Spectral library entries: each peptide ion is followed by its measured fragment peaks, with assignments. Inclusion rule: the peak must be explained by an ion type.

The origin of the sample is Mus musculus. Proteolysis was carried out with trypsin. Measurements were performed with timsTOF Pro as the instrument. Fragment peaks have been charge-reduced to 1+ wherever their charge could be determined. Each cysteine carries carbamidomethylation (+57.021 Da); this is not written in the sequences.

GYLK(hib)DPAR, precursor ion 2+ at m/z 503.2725
> 221.094 2 b2;
> 306.182 1 a3;
> 334.170 2 b3;
> 343.207 32 y3;
> 384.228 2 y6-H2O 2+;
> 443.249 2 int LK(hib)D;
> 458.234 23 y4;
> 520.308 2 a4;
> 548.304 2 b4;
> 654.358 7 y5-H2O;
> 655.336 2 y5-NH3;
> 663.336 3 b5;
> 672.368 89 y5;
> 767.432 2 y6-H2O;
> 785.453 100 y6
Confidence: 90%

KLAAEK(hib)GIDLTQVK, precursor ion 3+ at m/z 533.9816
> 384.259 5 b4;
> 428.244 3 y8-H2O 2+;
> 475.285 12 y4;
> 497.783 3 b9-H2O 2+;
> 506.794 8 b9 2+;
> 588.370 25 y5;
> 685.389 7 y6-H2O;
> 703.397 100 y6;
> 727.437 6 b6;
> 766.441 10 b7-H2O;
> 784.456 59 b7;
> 816.483 12 y7;
> 873.506 29 y8;
> 1012.555 4 b9;
> 1087.633 12 y9;
> 1208.693 5 b11-H2O
Confidence: 90%